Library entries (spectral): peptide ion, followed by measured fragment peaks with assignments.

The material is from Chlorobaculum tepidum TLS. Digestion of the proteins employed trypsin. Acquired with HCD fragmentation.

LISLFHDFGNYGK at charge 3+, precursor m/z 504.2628
183.1483 = 11
185.1657 = 7
199.1803 = 74 = a2+
201.1234 = 23
204.1341 = 23 = y2+
227.1754 = 12 = b2+
239.0950 = 21
253.0931 = 15
253.1907 = 8
281.0511 = 16
285.1340 = 12
292.6857 = 8
293.1293 = 9
294.1802 = 8
299.0615 = 100
301.0594 = 9
344.9769 = 21
345.9763 = 30
359.0273 = 15
360.0291 = 23
400.1611 = 14 = internal-FHD
415.0356 = 24
416.0368 = 75
417.0335 = 14
418.9950 = 9
440.2903 = 13
469.2113 = 43 = y8++
542.7466 = 20 = y9++
600.2812 = 12
642.1471 = 10
642.8037 = 22 = y11++
685.3327 = 20 = y6+
800.3557 = 48 = y7+
851.2482 = 10
918.4075 = 12
937.4160 = 37 = y8+
1019.5252 = 9
1133.9091 = 9
1499.0919 = 10
Confidence in the match: 0.99

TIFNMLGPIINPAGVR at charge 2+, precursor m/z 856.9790
183.1486 = 3 = internal-PI-CO
185.1644 = 3
187.1360 = 2
187.1434 = 20 = a2+
197.1281 = 3 = b2-H2O+
201.1229 = 2
211.1440 = 3 = internal-PI
212.1025 = 2 = internal-NP
213.0860 = 2
213.1591 = 5
215.1384 = 14 = b2+
217.0964 = 2
218.0956 = 2 = internal-NM-CO
229.1162 = 3
233.1637 = 4 = internal-IF-CO
234.1228 = 3 = internal-FN-CO
246.0903 = 4 = internal-NM
253.1541 = 2
254.1487 = 2
255.2061 = 2
261.1586 = 2 = internal-IF
262.1179 = 19 = internal-FN
279.1444 = 3
300.0989 = 2
310.2119 = 2
325.1880 = 2 = internal-INP
326.2422 = 2
331.2087 = 2 = y3+
338.1816 = 4
343.6981 = 2
359.1733 = 2 = internal-NML
362.2071 = 4 = b3+
375.2032 = 3 = internal-IFN
376.1335 = 2
393.1588 = 9 = internal-FNM
403.1971 = 2
442.2114 = 4
459.2225 = 3 = b4-NH3+
461.2210 = 4
476.1960 = 2
476.2508 = 5 = b4+
482.2708 = 4 = y5-NH3+
499.2982 = 12 = y5+
544.2585 = 2
562.2657 = 2
572.2524 = 3
585.3093 = 2
589.2803 = 4 = b5-H2O+
596.3162 = 3 = y6-NH3+
607.2903 = 4 = b5+
613.3400 = 10 = y6+
675.3498 = 2
726.4247 = 9 = y7+
936.5608 = 54 = y9+
976.5581 = 5 = y10-NH3+
993.5826 = 100 = y10+
1002.5709 = 2
1106.6664 = 46 = y11+
1116.6549 = 2
1237.7061 = 14 = y12+
1332.4890 = 2
1351.7511 = 9 = y13+
1454.9584 = 2
1498.8157 = 6 = y14+
Confidence in the match: 0.99

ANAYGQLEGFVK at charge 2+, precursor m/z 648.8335
183.1128 = 12
183.1486 = 15
185.1286 = 10
185.1643 = 10
186.0870 = 95 = b2+
187.1438 = 16
195.0764 = 13
199.1076 = 14
199.1803 = 27
200.1031 = 12
201.1230 = 39
207.1125 = 23
211.1443 = 14
212.1025 = 38
215.1381 = 11
227.1746 = 16
235.1071 = 16
240.0980 = 10 = b3-NH3+
245.1291 = 13
257.1243 = 48 = b3+
271.1397 = 9
276.1360 = 11
297.1556 = 9
304.1289 = 9
307.0933 = 13
327.1678 = 10
354.1767 = 11
372.1888 = 13
375.1672 = 32
392.1954 = 12
417.2452 = 13
450.2704 = 22 = y4+
474.2676 = 12
533.3067 = 10
573.3327 = 11
579.3137 = 12 = y5+
584.3224 = 10
584.3734 = 12
644.3723 = 22
661.3793 = 9
692.3982 = 16 = y6+
699.3781 = 9
763.3763 = 10
805.4055 = 11
819.3941 = 11
820.4553 = 12 = y7+
854.5092 = 100
866.4840 = 10
867.4849 = 11
869.3999 = 10
877.4772 = 92 = y8+
889.4809 = 13
890.4705 = 20
891.4766 = 27
955.5583 = 27
998.5435 = 10
1002.3074 = 10
1002.5518 = 11
1005.4764 = 18
1020.5356 = 11
1040.5415 = 52 = y9+
1083.6139 = 20
1084.5120 = 10
1111.5757 = 20 = y10+
Confidence in the match: 0.99